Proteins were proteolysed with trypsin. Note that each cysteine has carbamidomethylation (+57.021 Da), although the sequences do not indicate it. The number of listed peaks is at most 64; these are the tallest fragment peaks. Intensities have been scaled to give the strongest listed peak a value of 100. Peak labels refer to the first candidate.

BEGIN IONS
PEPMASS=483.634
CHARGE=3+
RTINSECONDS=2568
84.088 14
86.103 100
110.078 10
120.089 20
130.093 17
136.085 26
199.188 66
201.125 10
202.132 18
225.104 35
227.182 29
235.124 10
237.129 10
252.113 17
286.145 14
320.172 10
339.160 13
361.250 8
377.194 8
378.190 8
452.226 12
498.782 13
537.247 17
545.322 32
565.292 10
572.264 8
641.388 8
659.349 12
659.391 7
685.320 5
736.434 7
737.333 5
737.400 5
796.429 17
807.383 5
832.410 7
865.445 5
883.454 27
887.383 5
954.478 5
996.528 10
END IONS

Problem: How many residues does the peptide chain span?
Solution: Peptide length = 13 residues.

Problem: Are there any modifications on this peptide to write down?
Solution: None to report.

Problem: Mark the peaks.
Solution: 199.188 = a2, 545.322 = y5, 227.182 = b2, 883.454 = y8, 796.429 = y7, 286.145 = internal PST, 498.782 = y9²⁺, 452.226 = internal ISHN, 996.528 = y9, 361.250 = y3, 659.391 = y6, 865.445 = y8-H2O

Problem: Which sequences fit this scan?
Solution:
1. LIILISHNPSTLK 99%